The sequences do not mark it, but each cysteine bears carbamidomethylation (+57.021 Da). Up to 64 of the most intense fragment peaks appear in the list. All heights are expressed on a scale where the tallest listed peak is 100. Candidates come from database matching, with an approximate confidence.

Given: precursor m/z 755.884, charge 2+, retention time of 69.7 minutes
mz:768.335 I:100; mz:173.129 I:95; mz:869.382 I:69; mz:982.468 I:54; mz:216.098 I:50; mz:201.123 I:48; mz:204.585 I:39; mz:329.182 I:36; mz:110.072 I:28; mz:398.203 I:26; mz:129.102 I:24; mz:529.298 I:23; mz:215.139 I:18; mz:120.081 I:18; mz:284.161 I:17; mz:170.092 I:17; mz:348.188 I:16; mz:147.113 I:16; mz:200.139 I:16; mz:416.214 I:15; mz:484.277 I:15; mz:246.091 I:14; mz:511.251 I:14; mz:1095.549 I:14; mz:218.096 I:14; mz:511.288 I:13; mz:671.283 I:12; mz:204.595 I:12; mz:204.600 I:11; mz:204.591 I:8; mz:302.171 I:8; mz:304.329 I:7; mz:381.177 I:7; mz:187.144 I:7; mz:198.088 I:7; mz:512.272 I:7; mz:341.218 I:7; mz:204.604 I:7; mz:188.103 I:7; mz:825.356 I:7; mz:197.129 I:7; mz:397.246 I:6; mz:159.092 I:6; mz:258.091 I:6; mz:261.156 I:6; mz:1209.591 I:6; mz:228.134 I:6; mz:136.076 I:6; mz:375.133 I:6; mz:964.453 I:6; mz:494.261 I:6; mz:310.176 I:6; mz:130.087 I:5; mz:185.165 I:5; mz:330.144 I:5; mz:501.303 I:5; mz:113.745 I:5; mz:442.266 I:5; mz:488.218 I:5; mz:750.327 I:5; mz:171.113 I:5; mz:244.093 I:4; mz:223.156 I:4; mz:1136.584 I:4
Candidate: SITNLLTPCYSGGK, 99%
PTMs: only the fixed ones
Calculated monoisotopic mass: 1509.7497 Da
Backbone bonds with an ion: 11 of 13
Fragment annotation: y7 = 768.34; a2 = 173.13; y8 = 869.38; y9 = 982.47; int(TN) = 216.10; b2 = 201.12; int(ITN) = 329.18; b4-H2O = 398.20; y1-H2O = 129.10; b5 = 529.30; int(IT) = 215.14; b3-H2O = 284.16; y4 = 348.19; y1 = 147.11; int(NL-CO) = 200.14; b4 = 416.21; y5 = 511.25; y10 = 1095.55; b5-H2O = 511.29; y6 = 671.28; b3 = 302.17; int(IT-CO) = 187.14; int(TN-H2O) = 198.09; b5-NH3 = 512.27; int(NLL) = 341.22; int(TN-CO) = 188.10; int(IT-H2O) = 197.13; int(PC) = 258.09; y3 = 261.16; y11 = 1209.59; int(NL) = 228.13; imm. Y = 136.08; y9-H2O = 964.45; y1-NH3 = 130.09; a5 = 501.30; int(ITNL) = 442.27; y7-H2O = 750.33

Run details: Proteins were digested with trypsin. Data were collected on Q Exactive.